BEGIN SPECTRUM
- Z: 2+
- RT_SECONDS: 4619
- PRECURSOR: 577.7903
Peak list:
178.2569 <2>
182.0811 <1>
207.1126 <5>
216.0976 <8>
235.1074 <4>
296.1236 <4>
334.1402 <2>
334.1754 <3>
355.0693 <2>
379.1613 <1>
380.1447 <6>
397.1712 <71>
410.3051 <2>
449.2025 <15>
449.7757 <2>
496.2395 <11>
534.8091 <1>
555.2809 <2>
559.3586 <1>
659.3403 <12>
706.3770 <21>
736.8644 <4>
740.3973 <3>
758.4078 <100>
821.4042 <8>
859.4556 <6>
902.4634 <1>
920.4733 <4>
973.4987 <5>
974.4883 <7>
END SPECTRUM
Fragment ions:
| m/z | ion |
|---|---|
| 182.0811 | y(1) |
| 207.1126 | a(2) |
| 216.0976 | TN internal |
| 235.1074 | b(2) |
| 296.1236 | y(2) |
| 334.1754 | b(3) |
| 379.1613 | y(3)-H2O |
| 380.1447 | y(3)-NH3 |
| 397.1712 | y(3) |
| 449.2025 | b(4) |
| 496.2395 | y(4) |
| 659.3403 | b(6) |
| 706.3770 | y(6) |
| 740.3973 | b(7)-H2O |
| 758.4078 | b(7) |
| 821.4042 | y(7) |
| 859.4556 | b(8) |
| 902.4634 | y(8)-H2O |
| 920.4733 | y(8) |
| 973.4987 | b(9) |
Putative peptide: SFVDPLVTNY - 99%
Mods: none
Molecular formula: C54H79N11O17
Calculated monoisotopic mass: 1153.5655 Da
Bond coverage: 7 of 9
Protein match: tRNA dimethylallyltransferase (TRIT1, Q9H3H1)
Position in protein: 84-93
Species: Homo sapiens
Order not fixed by the main ion series: S1-F2, P5-L6

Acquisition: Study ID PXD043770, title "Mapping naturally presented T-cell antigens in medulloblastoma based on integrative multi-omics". Source organism: Homo sapiens. These are peptides measured without any protease digest. Acquisition: CID on Orbitrap Fusion Lumos.